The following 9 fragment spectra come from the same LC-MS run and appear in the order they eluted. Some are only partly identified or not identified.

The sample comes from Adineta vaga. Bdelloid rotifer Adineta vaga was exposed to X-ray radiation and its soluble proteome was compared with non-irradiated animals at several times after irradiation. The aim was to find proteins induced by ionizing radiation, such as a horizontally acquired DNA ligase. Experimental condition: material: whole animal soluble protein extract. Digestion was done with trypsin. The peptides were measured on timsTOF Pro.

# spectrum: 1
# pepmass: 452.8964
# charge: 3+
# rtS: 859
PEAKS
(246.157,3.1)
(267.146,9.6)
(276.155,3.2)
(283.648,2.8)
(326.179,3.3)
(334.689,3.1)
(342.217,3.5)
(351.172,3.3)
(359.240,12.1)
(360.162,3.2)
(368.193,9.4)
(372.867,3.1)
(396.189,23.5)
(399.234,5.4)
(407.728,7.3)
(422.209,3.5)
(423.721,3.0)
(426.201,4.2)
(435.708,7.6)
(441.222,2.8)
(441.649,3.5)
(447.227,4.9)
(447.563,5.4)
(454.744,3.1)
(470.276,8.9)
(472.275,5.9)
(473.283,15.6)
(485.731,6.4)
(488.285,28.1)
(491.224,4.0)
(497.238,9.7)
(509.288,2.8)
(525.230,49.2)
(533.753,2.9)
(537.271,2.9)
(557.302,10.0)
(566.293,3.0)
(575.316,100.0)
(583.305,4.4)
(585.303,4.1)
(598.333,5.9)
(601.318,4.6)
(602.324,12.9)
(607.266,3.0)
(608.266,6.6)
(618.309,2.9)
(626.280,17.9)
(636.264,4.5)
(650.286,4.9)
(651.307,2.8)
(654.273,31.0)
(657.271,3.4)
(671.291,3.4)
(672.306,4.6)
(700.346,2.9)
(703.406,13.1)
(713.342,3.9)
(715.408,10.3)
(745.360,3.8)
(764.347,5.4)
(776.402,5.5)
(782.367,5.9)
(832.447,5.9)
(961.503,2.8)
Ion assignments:
246.157  y2 +AR
359.240  y3 +L
488.285  y4 +E
575.316  y5 +S
703.406  y6 +K
832.447  y7 +E
961.503  y8 +E
396.189  b4
525.230  b5 +E
654.273  b6 +E
782.367  b7 +K
342.217  y3-NH3
470.276  y4-H2O
557.302  y5-H2O
407.728  y7-H2O 2+
267.146  b3-H2O
636.264  b6-H2O
764.347  b7-H2O
426.201  b8-H2O 2+
368.193  a4
497.238  a5
626.280  a6
447.227  precursor-NH3 3+
447.563  precursor-NH3 3+ M+1
Ranking: {"QGVE(-18.01)EEKSELAR": 0.50, "QGVEE(-18.01)EKSELAR": 0.20, "QGVEEE(-18.01)KSELAR": 0.15}
Too few site-determining ions to place the modification firmly.

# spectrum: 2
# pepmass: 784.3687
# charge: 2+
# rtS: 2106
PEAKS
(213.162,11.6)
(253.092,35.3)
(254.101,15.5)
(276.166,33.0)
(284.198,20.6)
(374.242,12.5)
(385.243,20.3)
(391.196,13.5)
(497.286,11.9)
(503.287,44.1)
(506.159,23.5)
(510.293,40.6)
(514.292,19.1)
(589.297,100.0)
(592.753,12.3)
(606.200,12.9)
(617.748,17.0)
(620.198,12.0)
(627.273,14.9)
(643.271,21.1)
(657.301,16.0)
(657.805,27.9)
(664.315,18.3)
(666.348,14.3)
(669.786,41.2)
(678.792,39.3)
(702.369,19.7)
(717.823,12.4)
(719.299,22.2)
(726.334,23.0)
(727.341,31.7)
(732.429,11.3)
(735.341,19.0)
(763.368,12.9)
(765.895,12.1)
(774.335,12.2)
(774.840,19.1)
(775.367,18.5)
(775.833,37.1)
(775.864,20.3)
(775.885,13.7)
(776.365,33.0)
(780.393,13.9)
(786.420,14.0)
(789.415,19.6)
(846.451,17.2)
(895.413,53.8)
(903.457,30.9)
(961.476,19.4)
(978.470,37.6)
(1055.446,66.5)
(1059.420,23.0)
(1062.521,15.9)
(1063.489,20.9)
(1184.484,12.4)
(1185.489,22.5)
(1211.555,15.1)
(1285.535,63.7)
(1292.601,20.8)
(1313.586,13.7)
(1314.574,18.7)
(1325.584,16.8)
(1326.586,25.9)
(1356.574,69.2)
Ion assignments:
276.166  y2 +TR
391.196  y3 +D
589.297  y5 +PT
789.415  y7 +SL
903.457  y8 +N
1063.489  y9 +C(+57.02)
1325.584  y11 +DF
727.341  y12 2+ +K
664.315  b5
978.470  b8 +NSL
775.367  precursor-NH3 2+
775.864  precursor-NH3 2+ M+1
776.365  precursor-NH3 2+ M+2
1326.586  y11 M+1
Ranking: {"LKDFC(+57.02)NSLPTDTR picked at isotope +1": 0.90}

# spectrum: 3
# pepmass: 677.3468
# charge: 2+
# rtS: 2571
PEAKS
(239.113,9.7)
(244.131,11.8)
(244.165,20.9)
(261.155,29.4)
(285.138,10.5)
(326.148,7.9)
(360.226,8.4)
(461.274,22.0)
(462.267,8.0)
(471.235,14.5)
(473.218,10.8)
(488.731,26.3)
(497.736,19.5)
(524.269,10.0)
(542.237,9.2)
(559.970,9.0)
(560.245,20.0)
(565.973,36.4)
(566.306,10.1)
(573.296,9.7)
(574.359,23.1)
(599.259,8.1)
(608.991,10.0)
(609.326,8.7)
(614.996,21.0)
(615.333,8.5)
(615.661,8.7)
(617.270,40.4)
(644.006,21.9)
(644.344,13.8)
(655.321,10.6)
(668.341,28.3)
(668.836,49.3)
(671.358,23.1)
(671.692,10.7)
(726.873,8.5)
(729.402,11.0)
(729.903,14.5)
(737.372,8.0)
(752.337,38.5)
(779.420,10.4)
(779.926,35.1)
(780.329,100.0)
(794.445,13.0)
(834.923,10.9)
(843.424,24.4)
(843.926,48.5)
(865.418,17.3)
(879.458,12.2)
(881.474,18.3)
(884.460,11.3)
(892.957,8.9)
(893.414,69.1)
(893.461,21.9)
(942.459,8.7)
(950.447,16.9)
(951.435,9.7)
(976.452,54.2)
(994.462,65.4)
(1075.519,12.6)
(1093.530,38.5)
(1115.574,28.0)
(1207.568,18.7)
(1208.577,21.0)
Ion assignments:
261.155  y2 +NK
360.226  y3 +V
461.274  y4 +T
574.359  y5 +L
794.445  y7 +GY
881.474  y8 +S
326.148  b3 +QQS(-18.01)
473.218  b4 +F
560.245  b5 +S
617.270  b6 +G
780.329  b7 +Y
893.414  b8 +L
994.462  b9 +T
1093.530  b10 +V
1207.568  b11 +N
244.131  y2-NH3
1208.577  y11-NH3
239.113  b2-H2O
542.237  b5-H2O
599.259  b6-H2O
976.452  b9-H2O
1075.519  b10-H2O
752.337  a7
865.418  a8
668.341  precursor-H2O 2+
668.836  precursor-NH3 2+
Ranking: {"QQS(-18.01)FSGYLTVNK": 0.35}

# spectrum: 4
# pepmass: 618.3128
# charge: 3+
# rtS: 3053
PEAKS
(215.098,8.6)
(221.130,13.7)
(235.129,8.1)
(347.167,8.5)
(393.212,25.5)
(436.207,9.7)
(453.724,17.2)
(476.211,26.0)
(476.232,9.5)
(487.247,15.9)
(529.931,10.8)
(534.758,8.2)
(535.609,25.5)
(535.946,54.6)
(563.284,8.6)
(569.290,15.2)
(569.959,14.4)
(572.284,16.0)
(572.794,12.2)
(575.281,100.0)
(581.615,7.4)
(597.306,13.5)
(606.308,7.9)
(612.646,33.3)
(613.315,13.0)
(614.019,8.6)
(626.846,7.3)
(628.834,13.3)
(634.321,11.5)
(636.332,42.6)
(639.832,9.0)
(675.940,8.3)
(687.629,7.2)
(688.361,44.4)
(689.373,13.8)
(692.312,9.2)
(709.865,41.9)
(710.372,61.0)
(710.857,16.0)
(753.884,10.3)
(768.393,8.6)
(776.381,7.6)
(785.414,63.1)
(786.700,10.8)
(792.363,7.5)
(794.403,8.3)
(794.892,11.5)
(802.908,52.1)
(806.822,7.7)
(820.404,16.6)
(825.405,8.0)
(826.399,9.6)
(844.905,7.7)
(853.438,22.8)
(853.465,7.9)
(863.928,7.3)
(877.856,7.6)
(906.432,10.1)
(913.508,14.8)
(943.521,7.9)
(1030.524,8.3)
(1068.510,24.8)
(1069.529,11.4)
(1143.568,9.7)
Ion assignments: no assignments
Ranking: unassigned

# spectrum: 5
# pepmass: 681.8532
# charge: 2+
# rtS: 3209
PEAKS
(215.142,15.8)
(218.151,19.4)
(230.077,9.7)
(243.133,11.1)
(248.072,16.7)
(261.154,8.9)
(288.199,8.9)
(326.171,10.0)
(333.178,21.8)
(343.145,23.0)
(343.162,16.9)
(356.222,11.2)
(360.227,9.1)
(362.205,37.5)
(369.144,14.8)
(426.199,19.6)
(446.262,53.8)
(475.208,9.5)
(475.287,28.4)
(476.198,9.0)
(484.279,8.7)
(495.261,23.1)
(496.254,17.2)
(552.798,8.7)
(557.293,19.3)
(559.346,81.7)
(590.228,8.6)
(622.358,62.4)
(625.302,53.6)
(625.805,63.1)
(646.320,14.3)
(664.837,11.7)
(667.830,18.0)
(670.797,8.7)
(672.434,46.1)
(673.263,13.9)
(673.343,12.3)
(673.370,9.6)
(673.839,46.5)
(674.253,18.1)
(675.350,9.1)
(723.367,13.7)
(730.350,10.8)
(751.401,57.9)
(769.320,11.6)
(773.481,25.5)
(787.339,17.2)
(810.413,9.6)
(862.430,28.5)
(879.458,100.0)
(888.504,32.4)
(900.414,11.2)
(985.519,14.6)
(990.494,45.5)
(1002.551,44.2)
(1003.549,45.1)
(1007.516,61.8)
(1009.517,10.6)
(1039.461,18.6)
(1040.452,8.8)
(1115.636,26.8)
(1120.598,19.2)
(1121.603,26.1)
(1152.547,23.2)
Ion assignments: no assignments
Ranking: unidentified

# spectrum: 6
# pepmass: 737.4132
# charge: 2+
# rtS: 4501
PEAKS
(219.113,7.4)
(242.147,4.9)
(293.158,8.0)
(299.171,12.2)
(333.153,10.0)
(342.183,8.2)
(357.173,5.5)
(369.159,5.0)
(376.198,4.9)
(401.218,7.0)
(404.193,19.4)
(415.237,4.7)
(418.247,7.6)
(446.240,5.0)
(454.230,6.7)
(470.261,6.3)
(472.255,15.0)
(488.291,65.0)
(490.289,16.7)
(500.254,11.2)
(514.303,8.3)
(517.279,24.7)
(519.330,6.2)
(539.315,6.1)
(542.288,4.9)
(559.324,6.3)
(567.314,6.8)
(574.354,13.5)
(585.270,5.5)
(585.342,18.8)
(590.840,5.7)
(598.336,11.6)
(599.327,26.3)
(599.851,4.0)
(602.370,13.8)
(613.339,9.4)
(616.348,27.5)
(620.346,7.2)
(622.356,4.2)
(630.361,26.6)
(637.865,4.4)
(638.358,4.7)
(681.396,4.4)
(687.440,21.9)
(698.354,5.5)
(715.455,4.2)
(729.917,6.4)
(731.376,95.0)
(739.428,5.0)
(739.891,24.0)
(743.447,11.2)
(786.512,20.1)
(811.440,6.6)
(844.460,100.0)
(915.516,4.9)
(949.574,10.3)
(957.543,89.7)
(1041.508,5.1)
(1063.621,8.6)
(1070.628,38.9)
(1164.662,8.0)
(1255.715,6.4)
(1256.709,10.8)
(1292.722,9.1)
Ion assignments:
488.291  y4
616.348  y5 +Q
731.376  y6 +D
844.460  y7 +L
957.543  y8 +L
599.851  y10 2+ +LQ
517.279  b4
630.361  b5 +L
743.447  b6 +L
598.336  y5-H2O
599.327  y5-NH3
470.261  y8-H2O 2+
590.840  y10-H2O 2+
500.254  b4-NH3
613.339  b5-NH3
602.370  a5
715.455  a6
Ranking: {"QFLQLLDQALER": 0.55, "QFQLLLDQALER": 0.20}
Two adjacent residues could be the other way round.

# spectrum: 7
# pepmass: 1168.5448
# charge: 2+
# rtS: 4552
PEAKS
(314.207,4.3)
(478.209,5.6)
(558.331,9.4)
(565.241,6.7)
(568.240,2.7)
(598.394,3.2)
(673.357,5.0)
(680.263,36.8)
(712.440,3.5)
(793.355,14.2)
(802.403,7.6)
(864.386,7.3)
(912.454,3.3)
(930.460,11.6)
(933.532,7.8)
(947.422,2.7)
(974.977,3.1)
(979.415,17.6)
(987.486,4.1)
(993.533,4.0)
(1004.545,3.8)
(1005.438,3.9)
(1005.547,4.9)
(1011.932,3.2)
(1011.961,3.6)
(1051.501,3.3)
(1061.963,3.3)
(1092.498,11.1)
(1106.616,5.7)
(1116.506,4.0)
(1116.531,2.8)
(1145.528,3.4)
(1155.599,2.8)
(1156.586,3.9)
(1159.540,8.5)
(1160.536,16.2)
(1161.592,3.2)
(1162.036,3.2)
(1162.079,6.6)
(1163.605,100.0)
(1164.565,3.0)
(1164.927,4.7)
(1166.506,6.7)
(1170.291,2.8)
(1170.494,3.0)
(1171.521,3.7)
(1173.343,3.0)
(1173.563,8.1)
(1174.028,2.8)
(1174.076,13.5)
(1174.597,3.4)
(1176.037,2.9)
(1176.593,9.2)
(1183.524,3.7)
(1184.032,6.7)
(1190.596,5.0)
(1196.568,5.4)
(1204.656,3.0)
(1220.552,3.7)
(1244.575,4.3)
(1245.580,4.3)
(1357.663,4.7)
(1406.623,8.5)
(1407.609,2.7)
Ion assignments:
478.209  y4
565.241  y5 +S
680.263  y6 +D
793.355  y7 +I
864.386  y8 +A
979.415  y9 +D
1092.498  y10 +L
1220.552  y11 +Q
1406.623  y13 +GE
1011.932  y18 2+
314.207  b3 +TLV
558.331  b5 +ML
673.357  b6 +D
802.403  b7 +E
930.460  b8 +Q
987.486  b9 +G
1116.531  b10 +E
1244.575  b11 +Q
1357.663  b12 +L
912.454  b8-H2O
1159.540  precursor-H2O 2+
1245.580  b11 M+1
Ranking: {"TLVMLDEQGEQLDAIDSGMDR": 0.95}

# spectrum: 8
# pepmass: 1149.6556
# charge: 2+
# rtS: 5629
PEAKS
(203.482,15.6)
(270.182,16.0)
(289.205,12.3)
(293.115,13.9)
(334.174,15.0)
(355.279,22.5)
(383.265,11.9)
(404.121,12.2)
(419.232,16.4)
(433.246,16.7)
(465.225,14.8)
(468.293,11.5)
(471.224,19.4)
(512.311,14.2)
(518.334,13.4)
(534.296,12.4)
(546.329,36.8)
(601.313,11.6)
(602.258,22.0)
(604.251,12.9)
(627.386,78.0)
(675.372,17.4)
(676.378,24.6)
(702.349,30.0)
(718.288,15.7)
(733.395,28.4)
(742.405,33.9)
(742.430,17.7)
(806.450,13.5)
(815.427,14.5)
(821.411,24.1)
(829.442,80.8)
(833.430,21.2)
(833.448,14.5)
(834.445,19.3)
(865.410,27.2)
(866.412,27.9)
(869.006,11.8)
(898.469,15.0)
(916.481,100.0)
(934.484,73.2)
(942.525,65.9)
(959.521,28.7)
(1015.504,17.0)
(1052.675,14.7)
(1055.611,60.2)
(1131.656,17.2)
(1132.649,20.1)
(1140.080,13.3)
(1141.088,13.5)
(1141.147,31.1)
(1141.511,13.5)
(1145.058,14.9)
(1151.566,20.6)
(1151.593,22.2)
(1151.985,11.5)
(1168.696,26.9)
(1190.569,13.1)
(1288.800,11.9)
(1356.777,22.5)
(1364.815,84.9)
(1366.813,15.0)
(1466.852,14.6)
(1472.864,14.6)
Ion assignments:
829.442  y7
1364.815  y12
270.182  b3 +IVG
383.265  b4 +I
546.329  b5 +Y
675.372  b6 +E
833.448  b8 +GT
815.427  b8-H2O
518.334  a5
676.378  b6 M+1
834.445  b8 M+1
Ranking: {"IVGIYEGTVPIILVTDPDILR picked at isotope +2": 0.55}

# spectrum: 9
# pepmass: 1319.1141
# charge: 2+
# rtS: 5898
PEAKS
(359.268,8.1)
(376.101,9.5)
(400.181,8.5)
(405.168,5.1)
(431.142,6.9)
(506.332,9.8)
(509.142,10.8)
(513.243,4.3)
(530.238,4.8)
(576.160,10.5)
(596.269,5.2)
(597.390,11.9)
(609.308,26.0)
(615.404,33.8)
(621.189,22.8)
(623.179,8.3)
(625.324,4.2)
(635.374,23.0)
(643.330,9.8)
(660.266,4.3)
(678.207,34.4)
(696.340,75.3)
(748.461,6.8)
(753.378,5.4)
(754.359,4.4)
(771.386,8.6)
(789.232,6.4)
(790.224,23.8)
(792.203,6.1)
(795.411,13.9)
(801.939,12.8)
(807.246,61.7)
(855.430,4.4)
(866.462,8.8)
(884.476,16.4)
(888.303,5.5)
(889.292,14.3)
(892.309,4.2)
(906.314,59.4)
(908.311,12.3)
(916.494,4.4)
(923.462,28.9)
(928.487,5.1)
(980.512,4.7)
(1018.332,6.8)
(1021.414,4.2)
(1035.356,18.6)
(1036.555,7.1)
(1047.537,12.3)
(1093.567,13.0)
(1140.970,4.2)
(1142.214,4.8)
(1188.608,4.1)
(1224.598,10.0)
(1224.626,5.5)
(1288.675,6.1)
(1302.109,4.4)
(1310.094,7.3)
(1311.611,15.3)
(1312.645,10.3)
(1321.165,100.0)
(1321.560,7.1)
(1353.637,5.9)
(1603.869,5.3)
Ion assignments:
359.268  y3 +VIK
506.332  y4 +F
635.374  y5 +E
748.461  y6 +I
1603.869  y14
866.462  y15 2+ +Q
980.512  y17 2+ +EV
376.101  b3 +C(+39.99)TM
621.189  b5 +MN
678.207  b6 +G
807.246  b7 +E
906.314  b8 +V
789.232  b7-H2O
790.224  b7-NH3
888.303  b8-H2O
889.292  b8-NH3
1310.094  precursor-H2O 2+
400.181  internal-NGEV
Ranking: {"C(+39.99)TMMNGEVQPVNETDSIIEFVIK": 0.35}